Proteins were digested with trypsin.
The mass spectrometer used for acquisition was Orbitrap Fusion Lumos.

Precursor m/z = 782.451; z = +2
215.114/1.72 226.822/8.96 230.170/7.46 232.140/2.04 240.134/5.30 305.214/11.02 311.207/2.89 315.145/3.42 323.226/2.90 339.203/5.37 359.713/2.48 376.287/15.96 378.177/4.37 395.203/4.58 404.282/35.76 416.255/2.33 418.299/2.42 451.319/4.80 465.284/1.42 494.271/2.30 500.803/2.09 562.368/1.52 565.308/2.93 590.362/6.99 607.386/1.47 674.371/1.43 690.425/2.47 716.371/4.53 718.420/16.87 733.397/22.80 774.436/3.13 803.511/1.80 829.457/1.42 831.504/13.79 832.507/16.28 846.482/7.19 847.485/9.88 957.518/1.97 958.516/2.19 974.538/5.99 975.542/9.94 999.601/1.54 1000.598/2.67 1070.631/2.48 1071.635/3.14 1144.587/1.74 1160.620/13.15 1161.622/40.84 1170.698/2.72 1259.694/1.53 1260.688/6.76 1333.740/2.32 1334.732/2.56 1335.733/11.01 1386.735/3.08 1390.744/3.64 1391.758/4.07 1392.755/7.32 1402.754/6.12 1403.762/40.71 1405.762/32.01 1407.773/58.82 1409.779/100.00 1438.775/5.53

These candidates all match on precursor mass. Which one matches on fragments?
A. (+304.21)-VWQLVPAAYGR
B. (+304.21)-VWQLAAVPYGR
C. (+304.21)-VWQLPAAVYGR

Chosen: C ((+304.21)-VWQLPAAVYGR). b and y ions with a match: 10 for A, 10 for B and 14 for C.

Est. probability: 99%
Labelled peaks:
y2	232.140
y3	395.203
y4	494.271
y5	565.308
y7	733.397
y8	846.482
y9	974.538
y10	1160.620
b1	404.282
b2	590.362
b3	718.420
b4	831.504
b6	999.601
b7	1070.631
y2-NH3	215.114
y3-NH3	378.177
y7-NH3	716.371
y8-NH3	829.457
y9-NH3	957.518
a1	376.287
a2	562.368
a3	690.425
a4	803.511
internal PAA	240.134
internal QLP	339.203
cleaved tag	305.214
y9-NH3 isotope	958.516
b7 isotope	1071.635